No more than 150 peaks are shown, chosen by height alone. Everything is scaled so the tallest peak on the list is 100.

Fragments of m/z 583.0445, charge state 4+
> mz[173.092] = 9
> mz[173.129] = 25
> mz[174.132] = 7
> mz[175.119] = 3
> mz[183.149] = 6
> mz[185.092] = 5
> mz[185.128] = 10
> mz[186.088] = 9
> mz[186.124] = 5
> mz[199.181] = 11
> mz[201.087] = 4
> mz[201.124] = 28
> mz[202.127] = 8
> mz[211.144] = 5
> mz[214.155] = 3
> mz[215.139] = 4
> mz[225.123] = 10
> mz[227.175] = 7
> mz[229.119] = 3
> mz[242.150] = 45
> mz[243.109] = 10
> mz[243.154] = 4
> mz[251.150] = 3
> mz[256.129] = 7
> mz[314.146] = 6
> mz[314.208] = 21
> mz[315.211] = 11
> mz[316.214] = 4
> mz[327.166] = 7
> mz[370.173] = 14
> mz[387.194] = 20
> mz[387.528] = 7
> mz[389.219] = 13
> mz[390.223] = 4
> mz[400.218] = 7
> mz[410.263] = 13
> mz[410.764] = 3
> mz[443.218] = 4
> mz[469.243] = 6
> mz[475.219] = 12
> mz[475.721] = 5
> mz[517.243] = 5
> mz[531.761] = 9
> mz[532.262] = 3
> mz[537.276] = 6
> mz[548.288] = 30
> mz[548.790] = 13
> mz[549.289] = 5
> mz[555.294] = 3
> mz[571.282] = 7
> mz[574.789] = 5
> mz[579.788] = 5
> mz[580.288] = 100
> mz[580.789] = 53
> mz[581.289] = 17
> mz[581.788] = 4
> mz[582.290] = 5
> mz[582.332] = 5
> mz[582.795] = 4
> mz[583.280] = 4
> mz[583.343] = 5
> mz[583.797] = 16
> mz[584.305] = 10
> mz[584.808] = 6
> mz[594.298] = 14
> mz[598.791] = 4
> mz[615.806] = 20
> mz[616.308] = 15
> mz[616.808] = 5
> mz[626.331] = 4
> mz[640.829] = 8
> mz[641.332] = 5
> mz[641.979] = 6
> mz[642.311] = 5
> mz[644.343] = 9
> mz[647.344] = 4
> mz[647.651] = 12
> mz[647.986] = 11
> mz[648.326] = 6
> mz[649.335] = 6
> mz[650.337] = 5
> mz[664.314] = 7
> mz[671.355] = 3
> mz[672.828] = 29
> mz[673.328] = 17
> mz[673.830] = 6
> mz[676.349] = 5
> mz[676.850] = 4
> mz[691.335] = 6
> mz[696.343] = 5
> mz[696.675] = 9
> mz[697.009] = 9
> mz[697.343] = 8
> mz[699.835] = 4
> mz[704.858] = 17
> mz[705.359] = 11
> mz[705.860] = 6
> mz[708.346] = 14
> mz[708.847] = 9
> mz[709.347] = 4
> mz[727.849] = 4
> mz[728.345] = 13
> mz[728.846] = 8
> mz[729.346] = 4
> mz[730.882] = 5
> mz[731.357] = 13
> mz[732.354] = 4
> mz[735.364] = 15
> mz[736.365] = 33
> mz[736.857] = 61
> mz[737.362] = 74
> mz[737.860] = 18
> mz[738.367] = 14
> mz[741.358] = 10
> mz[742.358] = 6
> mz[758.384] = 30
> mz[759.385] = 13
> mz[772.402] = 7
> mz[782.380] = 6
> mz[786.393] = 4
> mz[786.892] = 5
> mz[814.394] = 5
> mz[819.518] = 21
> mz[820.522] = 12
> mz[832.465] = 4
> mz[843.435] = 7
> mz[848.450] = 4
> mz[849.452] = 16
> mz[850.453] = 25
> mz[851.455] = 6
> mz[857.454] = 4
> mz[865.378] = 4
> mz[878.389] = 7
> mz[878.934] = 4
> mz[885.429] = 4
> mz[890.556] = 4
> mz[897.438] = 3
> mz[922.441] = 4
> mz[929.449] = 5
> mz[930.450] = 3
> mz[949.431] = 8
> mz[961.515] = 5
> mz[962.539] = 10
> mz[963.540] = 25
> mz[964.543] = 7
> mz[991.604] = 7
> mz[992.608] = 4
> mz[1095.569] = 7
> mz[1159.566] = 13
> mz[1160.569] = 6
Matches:
- LQFPSANVGANAPLAM[+15.9949]HGHSQR[+10.0083]: 99%
Modified residues: oxidation on M16 and a heavy SILAC label on R22 | Chemical formula: C93[13C]6H155N29[15N]4O30S | Precursor mass error: +2.9 ppm | Bond coverage: 19 of 21 | Taxon: Drosophila melanogaster | Residues whose order the peaks leave open: L1-Q2, S20-Q21
Fragment ions: 580.288 is y10²⁺ | 737.362 is y14²⁺ isotope | 736.857 is y14²⁺ | 580.789 is y10²⁺ isotope | 242.150 is b2 | 758.384 is b7 | 548.288 is y10-CH4SO²⁺ | 672.828 is y12²⁺ | 615.806 is y11²⁺ | 387.194 is y10³⁺ | 737.860 is y14²⁺ 2nd isotope | 581.289 is y10²⁺ 2nd isotope | 673.328 is y12²⁺ isotope | 704.858 is y14-CH4SO²⁺ | 616.308 is y11²⁺ isotope | 594.298 is y5 | 708.346 is y13²⁺ | 370.173 is internal PSAN | 738.367 is y14²⁺ 3rd isotope | 759.385 is b7 isotope | 731.357 is y6 | 548.790 is y10-CH4SO²⁺ isotope | 389.219 is b3 | 728.345 is y14-NH3²⁺ | 1159.566 is y10 | 475.219 is y8²⁺ | 647.651 is y19³⁺ | 705.359 is y14-CH4SO²⁺ isotope | 647.986 is y19³⁺ isotope | 741.358 is b7-NH3 | 225.123 is b2-NH3 | 243.109 is internal GAN | 185.128 is y1 | 697.009 is y20³⁺ isotope | 708.847 is y13²⁺ isotope | 531.761 is y9²⁺ | 186.088 is internal AN | 644.343 is b6 | 696.675 is y20³⁺ | 640.829 is y12-CH4SO²⁺ | 697.343 is y20³⁺ 2nd isotope | 728.846 is y14-NH3²⁺ isotope | 949.431 is y8 | 256.129 is internal PSA | 387.528 is y10³⁺ isotope | 1095.569 is y10-CH4SO | 878.389 is y7 | 571.282 is y10-H2O²⁺ | 400.218 is y3 | 664.314 is y12-NH3²⁺ | 1160.569 is y10 isotope | 314.146 is internal GANA | 648.326 is y19³⁺ 2nd isotope | 742.358 is b7-NH3 isotope | 183.149 is internal PL-CO | 537.276 is y4 | 469.243 is b4-NH3 | 673.830 is y12²⁺ 2nd isotope | 705.860 is y14-CH4SO²⁺ 2nd isotope | 786.892 is y15²⁺ isotope | 616.808 is y11²⁺ 2nd isotope | 211.144 is internal PL | 814.394 is y7-CH4SO | 549.289 is y10-CH4SO²⁺ 2nd isotope | 185.092 is internal PS | 475.721 is y8²⁺ isotope | 641.332 is y12-CH4SO²⁺ isotope | 676.349 is y13-CH4SO²⁺ | 390.223 is b3 isotope | 786.393 is y15²⁺ | 709.347 is y13²⁺ 2nd isotope | 885.429 is y8-CH4SO | 729.346 is y14-NH3²⁺ 2nd isotope | 626.331 is b6-H2O | 443.218 is y8-CH4SO²⁺ | 243.154 is b2 isotope | 676.850 is y13-CH4SO²⁺ isotope | 857.454 is b8 | 727.849 is y14-H2O²⁺ | 699.835 is y13-NH3²⁺ | 922.441 is y18²⁺ | 732.354 is y6 isotope | 581.788 is y10²⁺ 3rd isotope | 878.934 is y17²⁺ | 532.262 is y9²⁺ isotope | 555.294 is b5-H2O | 214.155 is a2

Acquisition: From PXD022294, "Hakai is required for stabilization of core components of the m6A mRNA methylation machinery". Species sampled: Drosophila melanogaster. Experimental condition: strain: S2R+; material: cells; silac mix: Hakai knockdown (heavy) vs lacZ control knockdown (light), forward. enzyme=trypsin. These are HCD spectra acquired on Q Exactive Plus.